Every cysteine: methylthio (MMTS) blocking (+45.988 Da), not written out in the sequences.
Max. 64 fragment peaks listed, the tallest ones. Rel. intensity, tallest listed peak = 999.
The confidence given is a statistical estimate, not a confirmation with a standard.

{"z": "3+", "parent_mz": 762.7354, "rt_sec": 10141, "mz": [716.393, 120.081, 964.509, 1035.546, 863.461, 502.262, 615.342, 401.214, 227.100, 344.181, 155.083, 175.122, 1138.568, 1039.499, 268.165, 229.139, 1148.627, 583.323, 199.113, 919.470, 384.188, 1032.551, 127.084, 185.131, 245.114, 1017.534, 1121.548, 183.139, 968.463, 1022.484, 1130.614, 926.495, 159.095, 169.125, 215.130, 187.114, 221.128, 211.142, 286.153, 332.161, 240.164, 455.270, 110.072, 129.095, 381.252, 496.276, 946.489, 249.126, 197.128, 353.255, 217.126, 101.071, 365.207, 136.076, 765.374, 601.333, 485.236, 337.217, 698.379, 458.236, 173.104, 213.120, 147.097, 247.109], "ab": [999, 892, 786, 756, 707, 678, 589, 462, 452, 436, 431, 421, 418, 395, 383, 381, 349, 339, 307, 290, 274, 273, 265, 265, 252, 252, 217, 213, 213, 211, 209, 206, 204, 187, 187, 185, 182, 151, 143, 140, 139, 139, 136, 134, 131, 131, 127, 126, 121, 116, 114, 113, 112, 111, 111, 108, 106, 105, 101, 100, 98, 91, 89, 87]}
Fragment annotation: y1 +R (175.12), y3 +PE (401.21), y4 +T (502.26), y5 +I (615.34), y6 +T (716.39), y7 +F (863.46), y8 +T (964.51), y9 +A (1035.55), y10 +I (1148.63), b2 +GP (155.08), b3 +L (268.17), b4 +L (381.25), b5 +D (496.28), b10 (968.46), b11 +A (1039.50), b12 +V (1138.57), y2-H2O (286.15), y3-NH3 (384.19), y4-NH3 (485.24), y6-H2O (698.38), y8-H2O (946.49), y9-H2O (1017.53), y10-H2O (1130.61), b11-NH3 (1022.48), b12-NH3 (1121.55), a4 (353.26), internal PL (211.14), Imm-F (120.08)
Best hit: GPLLDNGSVDAVIATFTITPER 99%
Mods: none
Error: -2.6 ppm
Share of listed intensity explained: 61%
Source protein: Major cell-binding factor (peb1A, Q0P9X8)
Position in protein: 94-115
Organism: Campylobacter jejuni
Precursor neutral mass: 2285.184 Da

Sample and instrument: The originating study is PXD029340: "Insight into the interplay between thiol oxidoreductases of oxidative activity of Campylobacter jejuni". The sample was taken from Campylobacter jejuni subsp. jejuni 81116. The sample: strain: 81116; genome: CP000814; material: cells; extract: periplasmic proteins (osmotic shock, TCA precipitation); medium: BHI with 5% fetal bovine serum; time: 16-18 h; setting: microaerobic, 37 °C. Digestion of the proteins employed trypsin. Mass spectrometer used: Q Exactive.